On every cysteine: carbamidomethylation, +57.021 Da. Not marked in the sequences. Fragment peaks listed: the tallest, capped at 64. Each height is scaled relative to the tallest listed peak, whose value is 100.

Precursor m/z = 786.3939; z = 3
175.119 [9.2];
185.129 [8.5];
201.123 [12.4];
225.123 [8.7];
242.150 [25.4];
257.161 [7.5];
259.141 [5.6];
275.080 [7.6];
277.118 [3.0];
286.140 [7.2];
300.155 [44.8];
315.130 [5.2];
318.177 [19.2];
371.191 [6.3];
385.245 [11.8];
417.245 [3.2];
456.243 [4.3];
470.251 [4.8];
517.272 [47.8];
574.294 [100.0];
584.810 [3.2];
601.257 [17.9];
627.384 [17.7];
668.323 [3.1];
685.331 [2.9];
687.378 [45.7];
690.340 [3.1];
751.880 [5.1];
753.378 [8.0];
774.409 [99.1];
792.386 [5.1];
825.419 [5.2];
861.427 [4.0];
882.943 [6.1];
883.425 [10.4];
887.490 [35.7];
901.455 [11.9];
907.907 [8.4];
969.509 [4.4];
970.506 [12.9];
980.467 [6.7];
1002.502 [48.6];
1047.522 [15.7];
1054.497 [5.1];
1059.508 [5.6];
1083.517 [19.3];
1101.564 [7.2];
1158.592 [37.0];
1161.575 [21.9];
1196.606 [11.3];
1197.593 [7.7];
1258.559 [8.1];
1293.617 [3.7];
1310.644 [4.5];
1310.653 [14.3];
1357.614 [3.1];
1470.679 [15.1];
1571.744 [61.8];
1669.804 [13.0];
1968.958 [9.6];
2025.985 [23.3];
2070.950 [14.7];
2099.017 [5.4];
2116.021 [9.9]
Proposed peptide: LQEFVAHGSNINCLSLGPSTGR (prob. 99%)
Modifications: only the fixed ones | Molecular formula: C100H161N31O33S | Theoretical neutral mass: 2356.1594 Da | Error: +0.2 ppm | Bonds covered: 13 of 21 | From protein: Katanin p80 WD40 repeat-containing subunit B1 (KATNB1, A7SV12) | Position in protein: 11-32
Matched peaks: 574.294 [y6]; 774.409 [y8]; 517.272 [y5]; 687.378 [y7]; 887.490 [y9]; 242.150 [b2]; 1161.575 [y11]; 1083.517 [b10]; 1047.522 [y10]; 1470.679 [b13]; 1310.653 [b12]; 1669.804 [y16]; 201.123 [int LS]; 1196.606 [b11]; 2116.021 [y20]; 1968.958 [y19-H2O]; 175.119 [y1]; 225.123 [b2-NH3]; 275.080 [int NC]; 286.140 [int PST]; 371.191 [b3]; 259.141 [y5++]; 825.419 [b7]; 792.386 [b14++]; 1293.617 [b12-NH3]; 277.118 [int EF]

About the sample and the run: Sample species: Nematostella vectensis. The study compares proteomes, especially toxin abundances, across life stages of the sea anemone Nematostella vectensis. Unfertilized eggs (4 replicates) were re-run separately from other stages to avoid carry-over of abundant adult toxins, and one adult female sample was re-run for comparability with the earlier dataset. Enzymatic digestion was performed using trypsin. Mass spectrometer: Q Exactive. The software merged each recognised isotope cluster into one peak at charge 1.